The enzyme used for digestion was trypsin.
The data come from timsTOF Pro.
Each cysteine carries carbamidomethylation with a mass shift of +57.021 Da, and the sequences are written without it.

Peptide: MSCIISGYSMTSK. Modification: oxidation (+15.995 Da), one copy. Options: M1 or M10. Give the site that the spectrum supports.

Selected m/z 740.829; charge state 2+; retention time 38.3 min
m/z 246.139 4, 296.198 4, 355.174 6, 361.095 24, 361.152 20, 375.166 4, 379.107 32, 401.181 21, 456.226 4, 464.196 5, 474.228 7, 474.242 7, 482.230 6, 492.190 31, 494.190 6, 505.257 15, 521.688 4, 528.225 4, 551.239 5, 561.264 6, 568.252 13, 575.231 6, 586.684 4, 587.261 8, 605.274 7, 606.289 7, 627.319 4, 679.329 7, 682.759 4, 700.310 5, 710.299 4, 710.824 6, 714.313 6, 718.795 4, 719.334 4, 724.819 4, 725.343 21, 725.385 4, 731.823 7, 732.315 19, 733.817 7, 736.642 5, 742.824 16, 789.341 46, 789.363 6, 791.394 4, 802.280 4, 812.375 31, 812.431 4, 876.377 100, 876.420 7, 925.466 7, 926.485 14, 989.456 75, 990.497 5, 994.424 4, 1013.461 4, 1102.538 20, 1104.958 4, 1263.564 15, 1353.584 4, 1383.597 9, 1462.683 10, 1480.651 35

y7 at 789.341, y8 at 876.377 and y9 at 989.456: consistent with M10, not with M1. The site is M10, and the peptide is written MSCIISGYSM(+15.99)TSK.

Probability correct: 0.99
Assignments: 876.377 y8; 989.456 y9; 789.341 y7; 379.107 b3; 492.190 b4; 812.375 y8-CH4SO; 361.095 b3-H2O; 725.343 y7-CH4SO; 361.152 internal SCI; 1102.538 y10; 732.315 y6; 505.257 y5-CH4SO; 587.261 b5-H2O; 731.823 precursor-H2O++; 605.274 b5; 714.313 y6-H2O; 482.230 y4; 551.239 y5-H2O; 464.196 a4